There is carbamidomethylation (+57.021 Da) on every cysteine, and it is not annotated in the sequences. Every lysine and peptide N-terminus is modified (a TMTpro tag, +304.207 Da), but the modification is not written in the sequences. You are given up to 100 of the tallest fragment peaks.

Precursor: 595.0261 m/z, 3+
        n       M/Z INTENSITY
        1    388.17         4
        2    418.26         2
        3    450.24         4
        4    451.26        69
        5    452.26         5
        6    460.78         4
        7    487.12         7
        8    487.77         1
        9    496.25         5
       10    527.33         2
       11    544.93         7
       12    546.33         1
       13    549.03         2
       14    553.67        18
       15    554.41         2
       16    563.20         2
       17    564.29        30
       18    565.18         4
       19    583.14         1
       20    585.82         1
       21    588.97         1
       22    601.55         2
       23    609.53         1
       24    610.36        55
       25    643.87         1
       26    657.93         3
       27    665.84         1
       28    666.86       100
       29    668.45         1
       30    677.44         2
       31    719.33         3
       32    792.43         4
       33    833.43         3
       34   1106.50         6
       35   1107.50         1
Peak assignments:
666.86 b9++
451.26 y1+
610.36 b8++
564.29 y2+
553.67 b7++ or y7++
1106.50 b7+
452.26 y1+ iso1
460.78 b5++
565.18 y2+ iso1
657.93 b9-H2O++
418.26 b1+
1107.50 b7+ iso1
Assignment: IMQENVSLIK
Confidence: 0.99
Mods: only the fixed ones
Calculated mass: 1782.0570 Da
Intensity explained: 84%
From protein: Cilia- and flagella-associated protein 57 (CFAP57, Q96MR6)
Position in protein: 1133-1142
Stretches of unproven order: M2-N5, V6-S7

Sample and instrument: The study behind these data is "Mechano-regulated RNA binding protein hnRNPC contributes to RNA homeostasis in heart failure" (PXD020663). In terms of species, the sample is from Homo sapiens. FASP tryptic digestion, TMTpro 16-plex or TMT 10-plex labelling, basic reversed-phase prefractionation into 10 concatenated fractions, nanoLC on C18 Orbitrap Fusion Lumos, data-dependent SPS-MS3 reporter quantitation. The peptides result from digestion with trypsin. Data were collected with CID fragmentation on Orbitrap Fusion Lumos. The fragment scans are low resolution (about ±0.5 m/z).